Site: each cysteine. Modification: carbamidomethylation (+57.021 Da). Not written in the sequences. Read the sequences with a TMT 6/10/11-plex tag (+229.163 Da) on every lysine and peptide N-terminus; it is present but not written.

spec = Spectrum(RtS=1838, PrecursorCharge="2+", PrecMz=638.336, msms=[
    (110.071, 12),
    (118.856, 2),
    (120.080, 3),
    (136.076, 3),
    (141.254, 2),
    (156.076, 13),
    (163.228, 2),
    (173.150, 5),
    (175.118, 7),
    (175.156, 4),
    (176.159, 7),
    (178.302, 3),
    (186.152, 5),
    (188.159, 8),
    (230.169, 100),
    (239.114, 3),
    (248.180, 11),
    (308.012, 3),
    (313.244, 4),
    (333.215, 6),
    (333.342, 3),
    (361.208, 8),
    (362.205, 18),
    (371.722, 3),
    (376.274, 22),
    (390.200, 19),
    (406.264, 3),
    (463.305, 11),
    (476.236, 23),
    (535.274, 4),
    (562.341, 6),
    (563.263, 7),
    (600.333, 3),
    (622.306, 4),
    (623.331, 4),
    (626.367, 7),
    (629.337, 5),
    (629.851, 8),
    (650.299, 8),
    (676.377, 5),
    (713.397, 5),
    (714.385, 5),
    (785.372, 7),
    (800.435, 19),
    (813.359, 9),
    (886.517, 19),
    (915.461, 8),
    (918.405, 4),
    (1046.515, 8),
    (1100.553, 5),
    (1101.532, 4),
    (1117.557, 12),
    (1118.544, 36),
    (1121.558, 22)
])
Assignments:
  376.274 y(1)
  463.305 y(2)
  626.367 y(3)
  713.397 y(4)
  800.435 y(5)
  915.461 y(6)
  361.208 b(1)
  476.236 b(2)
  563.263 b(3)
  650.299 b(4)
  813.359 b(5)
  333.215 a(1)
  535.274 a(3)
  622.306 a(4)
  136.076 Imm-Y
  230.169 tag ion
Proposed sequence: MDSSYSK
Confidence: 99%
Other candidates: none found
Modifications: only the fixed ones
Elemental formula: C49[13C]8H92N10[15N]2O18S
Calculated mass: 1274.6582 Da
Protein's organism: Mus musculus
Order not shown by the fragments: none

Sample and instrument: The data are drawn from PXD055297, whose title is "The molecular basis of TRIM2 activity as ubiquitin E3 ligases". Species listed for the study: Homo sapiens and Mus musculus. Recorded for this sample: method: TMT isobaric labelling, high pH reversed-phase fractionation, nanoLC-MS/MS DDA; fraction: fraction 11. Enzyme used for proteolysis: trypsin. Fragmentation was done with HCD.